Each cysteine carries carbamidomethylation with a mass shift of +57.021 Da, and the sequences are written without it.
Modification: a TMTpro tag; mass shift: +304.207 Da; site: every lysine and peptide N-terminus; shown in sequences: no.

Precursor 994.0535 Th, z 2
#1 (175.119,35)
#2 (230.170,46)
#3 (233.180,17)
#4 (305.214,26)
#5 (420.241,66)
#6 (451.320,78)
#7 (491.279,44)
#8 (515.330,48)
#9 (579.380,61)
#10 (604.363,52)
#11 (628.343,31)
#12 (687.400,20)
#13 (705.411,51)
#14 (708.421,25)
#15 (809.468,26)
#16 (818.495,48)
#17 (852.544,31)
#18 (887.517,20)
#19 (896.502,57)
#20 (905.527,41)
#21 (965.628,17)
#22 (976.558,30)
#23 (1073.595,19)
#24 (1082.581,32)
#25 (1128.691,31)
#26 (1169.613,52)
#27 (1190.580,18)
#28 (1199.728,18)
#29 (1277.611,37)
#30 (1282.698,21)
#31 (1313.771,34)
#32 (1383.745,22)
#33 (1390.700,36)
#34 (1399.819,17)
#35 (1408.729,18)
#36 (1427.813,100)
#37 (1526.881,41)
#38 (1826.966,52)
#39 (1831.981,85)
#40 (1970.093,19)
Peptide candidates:
* DALTLSWSTEGAK (very high)
Molecular formula: C76[13C]14H145N17[15N]4O28
Precursor mass error: +0.3 ppm
Matched intensity: 51%
Taxon: Python bivittatus
Annotation: whole tag = 305.214, b1 = 420.241, y1 = 451.320, b2 = 491.279, y3 = 579.380, b3 = 604.363, b4-H2O = 687.400, b4 = 705.411, y4 = 708.421, y5 = 809.468, b5 = 818.495, b6-H2O = 887.517, y6 = 896.502, b6 = 905.527, b7-H2O = 1073.595, y7 = 1082.581, y8 = 1169.613, y9 = 1282.698, y10 = 1383.745, b10 = 1408.729

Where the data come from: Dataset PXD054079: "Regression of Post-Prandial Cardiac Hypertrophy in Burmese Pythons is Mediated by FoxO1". The biological material was derived from Python bivittatus. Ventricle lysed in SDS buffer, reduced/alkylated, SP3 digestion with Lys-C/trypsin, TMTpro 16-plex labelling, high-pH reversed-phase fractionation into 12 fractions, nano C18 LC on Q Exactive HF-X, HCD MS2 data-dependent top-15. Enzyme used for proteolysis: trypsin. The instrument in this experiment was Q Exactive HF-X. Processing: isotope clusters collapsed and converted to charge 1; other peaks left as measured.